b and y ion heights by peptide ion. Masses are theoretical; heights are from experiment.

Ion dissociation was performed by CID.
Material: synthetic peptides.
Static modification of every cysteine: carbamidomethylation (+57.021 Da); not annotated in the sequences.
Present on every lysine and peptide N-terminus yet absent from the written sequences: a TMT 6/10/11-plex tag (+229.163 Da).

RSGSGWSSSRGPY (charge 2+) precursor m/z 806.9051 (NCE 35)
```
279.134[9%] <y(2)>
336.155[9%] <y(3)>
386.271[19%] <b(1)>
430.732[2%] <b(6)^2>
473.303[5%] <b(2)>
474.248[6%] <b(7)^2>
492.257[4%] <y(4)>
517.764[5%] <b(8)^2>
530.325[5%] <b(3)>
561.281[14%] <b(9)^2>
579.289[10%] <y(5)>
614.273[2%] <y(12)^2>
617.357[12%] <b(4)>
639.331[100%] <b(10)^2>
666.321[10%] <y(6)>
667.842[53%] <b(11)^2>
674.378[9%] <b(5)>
716.368[41%] <b(12)^2>
753.353[21%] <y(7)>
860.458[6%] <b(6)>
939.432[6%] <y(8)>
947.490[5%] <b(7)>
996.453[9%] <y(9)>
1034.522[9%] <b(8)>
1083.485[5%] <y(10)>
1121.554[10%] <b(9)>
1140.507[22%] <y(11)>
1227.539[56%] <y(12)>
1277.655[4%] <b(10)>
1334.676[4%] <b(11)>
```

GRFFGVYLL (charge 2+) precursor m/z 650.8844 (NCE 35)
```
245.186[3%] <y(2)>
369.218[1%] <b(4)^2>
397.729[4%] <b(5)^2>
443.293[2%] <b(2)>
447.263[17%] <b(6)^2>
507.318[2%] <y(4)>
528.795[97%] <b(7)^2>
585.337[100%] <b(8)^2>
590.361[1%] <b(3)>
737.430[2%] <b(4)>
794.451[3%] <b(5)>
893.519[19%] <b(6)>
1014.577[1%] <y(8)>
1056.583[28%] <b(7)>
1169.667[4%] <b(8)>
```

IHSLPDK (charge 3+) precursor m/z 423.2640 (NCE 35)
```
240.660[3%] <b(2)^2>
340.718[50%] <b(4)^2>
351.223[9%] <y(4)^2>
376.276[17%] <y(1)>
446.758[2%] <b(6)^2>
480.313[9%] <b(2)>
491.303[21%] <y(2)>
567.345[17%] <b(3)>
588.355[100%] <y(3)>
680.429[66%] <b(4)>
```

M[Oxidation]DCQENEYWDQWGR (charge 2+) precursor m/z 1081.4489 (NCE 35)
```
546.278[100%] <y(4)>
1010.448[50%] <y(7)>
1253.533[25%] <y(9)>
1616.620[50%] <b(10)>
1670.665[50%] <y(12)>
```

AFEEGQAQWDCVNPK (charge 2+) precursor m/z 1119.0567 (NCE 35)
```
376.276[25%] <y(1)>
448.276[9%] <b(2)>
473.328[100%] <y(2)>
577.318[36%] <b(3)>
587.371[30%] <y(3)>
638.321[2%] <y(8)^2>
686.440[8%] <y(4)>
706.361[31%] <b(4)>
763.382[11%] <b(5)>
846.471[88%] <y(5)>
891.441[57%] <b(6)>
961.497[33%] <y(6)>
962.478[50%] <b(7)>
1090.537[49%] <b(8)>
1147.577[31%] <y(7)>
1275.635[17%] <y(8)>
1276.616[28%] <b(9)>
1346.672[33%] <y(9)>
1391.643[86%] <b(10)>
1474.731[2%] <y(10)>
1531.752[25%] <y(11)>
1551.674[12%] <b(11)>
1650.742[27%] <b(12)>
1660.795[9%] <y(12)>
1764.785[76%] <b(13)>
1789.838[3%] <y(13)>
1861.838[2%] <b(14)>
1936.906[4%] <y(14)>
```

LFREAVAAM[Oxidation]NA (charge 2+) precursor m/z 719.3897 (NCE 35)
```
508.808[17%] <b(7)^2>
544.327[50%] <b(8)^2>
617.844[50%] <b(9)^2>
674.866[100%] <b(10)^2>
945.572[33%] <b(6)>
1016.609[33%] <b(7)>
1087.646[33%] <b(8)>
```

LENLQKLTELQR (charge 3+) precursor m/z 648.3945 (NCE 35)
```
303.178[1%] <y(2)>
343.254[8%] <b(1)>
416.262[23%] <y(3)>
472.297[14%] <b(2)>
545.304[4%] <y(4)>
558.851[8%] <y(7)^2>
586.340[14%] <b(3)>
592.874[49%] <b(6)^2>
622.880[7%] <y(8)^2>
679.422[9%] <y(9)^2>
699.424[20%] <b(4)>
736.443[29%] <y(10)^2>
759.436[8%] <y(6)>
764.461[100%] <b(9)^2>
800.965[16%] <y(11)^2>
821.003[32%] <b(10)^2>
827.482[7%] <b(5)>
885.032[75%] <b(11)^2>
1116.694[2%] <y(7)>
1297.824[1%] <b(7)>
```

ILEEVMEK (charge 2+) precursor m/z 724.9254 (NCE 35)
```
343.254[52%] <b(1)>
376.276[58%] <y(1)>
456.338[38%] <b(2)>
505.318[33%] <y(2)>
585.381[63%] <b(3)>
636.359[69%] <y(3)>
714.424[56%] <b(4)>
735.427[45%] <y(4)>
813.492[59%] <b(5)>
864.470[65%] <y(5)>
944.532[34%] <b(6)>
993.512[60%] <y(6)>
1073.575[51%] <b(7)>
1106.596[100%] <y(7)>
```

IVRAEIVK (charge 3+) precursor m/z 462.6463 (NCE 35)
```
188.642[3%] <y(1)^2>
299.716[41%] <b(3)^2>
335.234[9%] <b(4)^2>
343.254[16%] <b(1)>
359.239[3%] <y(4)^2>
376.276[94%] <y(1)>
399.755[100%] <b(5)^2>
442.323[38%] <b(2)>
456.297[12%] <b(6)^2>
475.344[100%] <y(2)>
505.832[25%] <b(7)^2>
522.342[25%] <y(7)^2>
588.428[69%] <y(3)>
717.471[6%] <y(4)>
788.508[16%] <y(5)>
798.503[3%] <b(5)>
911.588[3%] <b(6)>
1010.656[3%] <b(7)>
```

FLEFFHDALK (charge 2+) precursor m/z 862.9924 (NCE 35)
```
376.276[35%] <y(1)>
377.239[21%] <b(1)>
489.360[17%] <y(2)>
490.323[20%] <b(2)>
525.784[1%] <b(6)^2>
560.397[100%] <y(3)>
583.298[4%] <b(7)^2>
618.816[6%] <b(8)^2>
619.365[47%] <b(3)>
674.877[7%] <y(9)^2>
675.424[32%] <y(4)>
766.434[38%] <b(4)>
812.483[40%] <y(5)>
913.502[35%] <b(5)>
959.551[28%] <y(6)>
1050.561[14%] <b(6)>
1106.620[39%] <y(7)>
1165.588[85%] <b(7)>
1235.662[15%] <y(8)>
1236.625[20%] <b(8)>
1348.746[12%] <y(9)>
1349.709[23%] <b(9)>
```

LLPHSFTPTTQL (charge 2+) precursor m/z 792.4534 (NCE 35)
```
260.160[1%] <y(2)>
343.254[10%] <b(1)>
361.208[3%] <y(3)>
456.338[21%] <b(2)>
462.779[3%] <b(6)^2>
513.303[18%] <b(7)^2>
553.391[2%] <b(3)>
559.309[49%] <y(5)>
561.829[3%] <b(8)^2>
612.353[10%] <b(9)^2>
660.356[17%] <y(6)>
662.877[20%] <b(10)^2>
690.450[22%] <b(4)>
726.906[78%] <b(11)^2>
777.482[10%] <b(5)>
894.457[3%] <y(8)>
924.550[27%] <b(6)>
1025.598[100%] <b(7)>
1031.516[1%] <y(9)>
1128.568[13%] <y(10)>
1223.699[6%] <b(9)>
1241.652[4%] <y(11)>
1324.746[4%] <b(10)>
```

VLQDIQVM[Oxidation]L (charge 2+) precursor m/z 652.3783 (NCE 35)
```
279.137[100%] <y(2)>
378.206[63%] <y(3)>
442.323[12%] <b(2)>
506.264[63%] <y(4)>
798.492[63%] <b(5)>
926.551[75%] <b(6)>
1025.619[100%] <b(7)>
```

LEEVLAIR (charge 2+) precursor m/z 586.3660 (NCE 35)
```
175.119[16%] <y(1)>
288.203[4%] <y(2)>
343.254[25%] <b(1)>
350.721[3%] <y(6)^2>
359.240[6%] <y(3)>
472.324[44%] <y(4)>
571.393[48%] <y(5)>
601.339[42%] <b(3)>
700.435[80%] <y(6)>
813.492[53%] <b(5)>
829.478[46%] <y(7)>
884.529[100%] <b(6)>
997.613[40%] <b(7)>
```

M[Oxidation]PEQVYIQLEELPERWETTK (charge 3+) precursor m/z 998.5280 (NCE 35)
```
525.301[9%] <y(6)^2>
694.890[36%] <y(9)^2>
759.412[18%] <y(10)^2>
1082.578[9%] <y(15)^2>
1196.141[9%] <y(17)^2>
1309.654[100%] <b(19)^2>
1388.774[9%] <y(9)>
```